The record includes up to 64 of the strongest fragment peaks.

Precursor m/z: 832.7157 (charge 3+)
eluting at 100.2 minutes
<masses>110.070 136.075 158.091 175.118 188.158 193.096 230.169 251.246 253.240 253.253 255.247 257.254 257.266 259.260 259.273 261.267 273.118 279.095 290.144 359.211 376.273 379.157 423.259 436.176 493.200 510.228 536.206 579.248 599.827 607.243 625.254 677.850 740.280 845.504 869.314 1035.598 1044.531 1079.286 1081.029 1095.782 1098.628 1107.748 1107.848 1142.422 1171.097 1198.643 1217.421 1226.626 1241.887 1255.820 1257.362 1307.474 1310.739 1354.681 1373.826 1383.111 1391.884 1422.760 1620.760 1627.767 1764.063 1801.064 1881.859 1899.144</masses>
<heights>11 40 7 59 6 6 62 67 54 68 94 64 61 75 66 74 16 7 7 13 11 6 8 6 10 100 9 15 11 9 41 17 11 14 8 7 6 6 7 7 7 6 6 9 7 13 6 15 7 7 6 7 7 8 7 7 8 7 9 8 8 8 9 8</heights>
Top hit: [+229.1629]-EK[+229.1629]EMSYQC[+57.0215]LEDN[+0.9840]GYDR (99%)
Modified residues: a TMT 6/10/11-plex tag on the N-terminus, a TMT 6/10/11-plex tag on K2, carbamidomethylation on C8 and deamidation on N12
Error: -3.9 ppm
Share of listed intensity explained: 35%
Source protein: Coiled-coil-helix-coiled-coil-helix domain-containing protein 7 (MGAL_10B065794, A0A8B6EIN7)
Protein positions: 62-77
Organism: Mytilus galloprovincialis
Fragment annotation:
| m/z | ion |
|---|---|
| 175.118 | y1+ |
| 290.144 | y2+ |
| 510.228 | y4+ |
| 625.254 | y5+ |
| 740.280 | y6+ |
| 869.314 | y7+ |
| 1142.422 | y9+ |
| 359.211 | b1+ |
| 845.504 | b3+ |
| 423.259 | b3++ |
| 1226.626 | b6+ |
| 1354.681 | b7+ |
| 677.850 | b7++ |
| 158.091 | y1-NH3+ |
| 273.118 | y2-NH3+ |
| 436.176 | y3-NH3+ |
| 493.200 | y4-NH3+ |
| 607.243 | y5-H2O+ |
| 1198.643 | a6+ |
| 379.157 | internal SYQ |
| 136.075 | imm Y |
| 230.169 | cleaved tag |

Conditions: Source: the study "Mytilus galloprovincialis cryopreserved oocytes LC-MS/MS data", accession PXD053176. Organism: Mytilus galloprovincialis. Conditions of this sample: material: oocytes; multiplexed conditions: seawater control, DMSO 1.5 M, ethylene glycol 1.5 M, each cryoprotectant with flash freezing or monitored slow freezing; fraction: 1. Proteins were cut into peptides with trypsin. Acquired on LTQ Orbitrap Elite.